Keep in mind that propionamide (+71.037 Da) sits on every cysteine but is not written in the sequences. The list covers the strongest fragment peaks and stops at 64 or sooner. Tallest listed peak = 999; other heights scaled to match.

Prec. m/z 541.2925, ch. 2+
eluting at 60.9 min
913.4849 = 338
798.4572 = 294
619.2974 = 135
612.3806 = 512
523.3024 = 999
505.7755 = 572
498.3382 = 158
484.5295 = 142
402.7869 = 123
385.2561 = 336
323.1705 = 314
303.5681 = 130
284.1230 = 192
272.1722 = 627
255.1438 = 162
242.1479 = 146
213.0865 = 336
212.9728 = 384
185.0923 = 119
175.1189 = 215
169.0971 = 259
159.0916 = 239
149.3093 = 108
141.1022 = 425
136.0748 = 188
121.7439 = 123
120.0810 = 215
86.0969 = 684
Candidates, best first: {"APDWNLIPR": 0.99}
Calculated mass: 1080.5716 Da | Error: -1.1 ppm | Matched intensity: 65% | Protein's organism: Bos taurus | Observed mass: 1080.570 Da
Identified fragments:
913.4849 = 338 "y7"
798.4572 = 294 "y6"
619.2974 = 135 "unknown"
612.3806 = 512 "y5"
523.3024 = 999 "unknown"
505.7755 = 572 "y8^2+"
498.3382 = 158 "y4"
484.5295 = 142 "unknown"
402.7869 = 123 "unknown"
385.2561 = 336 "y3"
323.1705 = 314 "unknown"
303.5681 = 130 "unknown"
284.1230 = 192 "b3"
272.1722 = 627 "y2"
255.1438 = 162 "y2-NH3"
242.1479 = 146 "unknown"
213.0865 = 336 "int. PD"
212.9728 = 384 "unknown"
185.0923 = 119 "int. PD-CO"
175.1189 = 215 "y1"
169.0971 = 259 "b2"
159.0916 = 239 "imm. W"
149.3093 = 108 "unknown"
141.1022 = 425 "a2"
136.0748 = 188 "unknown"
121.7439 = 123 "unknown"
120.0810 = 215 "unknown"
86.0969 = 684 "imm. L/I"

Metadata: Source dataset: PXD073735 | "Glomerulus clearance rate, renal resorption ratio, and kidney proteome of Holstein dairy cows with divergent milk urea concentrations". This one is from Bos taurus. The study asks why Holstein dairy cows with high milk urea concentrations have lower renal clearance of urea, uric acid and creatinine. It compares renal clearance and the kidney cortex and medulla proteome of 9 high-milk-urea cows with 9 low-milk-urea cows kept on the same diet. Sample conditions: strain: German Holstein; material: kidney cortex and medulla; medium: total mixed ration, 15% crude protein. The proteins were cleaved with trypsin. Source instrument: Q Exactive HF.